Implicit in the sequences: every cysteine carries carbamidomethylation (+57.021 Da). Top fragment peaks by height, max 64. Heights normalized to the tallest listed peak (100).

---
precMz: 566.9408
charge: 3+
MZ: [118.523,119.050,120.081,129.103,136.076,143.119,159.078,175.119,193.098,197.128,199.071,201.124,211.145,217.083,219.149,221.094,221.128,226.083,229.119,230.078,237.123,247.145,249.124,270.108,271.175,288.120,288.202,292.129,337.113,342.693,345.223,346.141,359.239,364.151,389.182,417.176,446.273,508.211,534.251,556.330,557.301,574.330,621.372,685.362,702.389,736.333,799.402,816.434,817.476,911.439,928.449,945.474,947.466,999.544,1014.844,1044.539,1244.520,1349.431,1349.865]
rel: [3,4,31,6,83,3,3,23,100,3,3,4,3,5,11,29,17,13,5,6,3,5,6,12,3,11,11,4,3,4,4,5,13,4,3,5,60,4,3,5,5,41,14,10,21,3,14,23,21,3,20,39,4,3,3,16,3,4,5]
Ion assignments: 175.119 is y1 | 288.202 is y2 | 359.239 is y3 | 446.273 is y4 | 574.330 is y5 | 702.389 is y6 | 816.434 is y7 | 945.474 is y8 | 1044.539 is y9 | 221.094 is b2 | 292.129 is b3 | 508.211 is b5 | 271.175 is y2-NH3 | 557.301 is y5-NH3 | 685.362 is y6-NH3 | 342.693 is y6-H2O++ | 799.402 is y7-NH3 | 928.449 is y8-NH3 | 736.333 is b7-H2O | 193.098 is a2 | 159.078 is int(SA) | 199.071 is int(DT-H2O) | 201.124 is int(VE-CO) | 217.083 is int(DT) | 219.149 is int(FV-CO) | 221.128 is int(TF-CO) | 229.119 is int(VE) | 247.145 is int(FV) | 249.124 is int(TF) | 270.108 is int(ADT-H2O) | 288.120 is int(ADT) | 346.141 is int(DTF-H2O) | 364.151 is int(DTF) | 120.081 is imm. F | 136.076 is imm. Y
Putative IDs:
#1 GYADTFVENQQSALR, very strong, 99%
PTMs: none
Formula: C73H111N21O26
Monoisotopic mass: 1697.8009 Da
Bonds covered: 12 of 14
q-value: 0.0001

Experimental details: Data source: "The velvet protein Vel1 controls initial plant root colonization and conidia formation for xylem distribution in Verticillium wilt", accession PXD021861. Source species: Verticillium dahliae JR2. The protein sample was treated with trypsin for digestion. The experiment used Q Exactive HF as its mass spectrometer. Processing: isotope clusters collapsed and converted to charge 1; other peaks left as measured.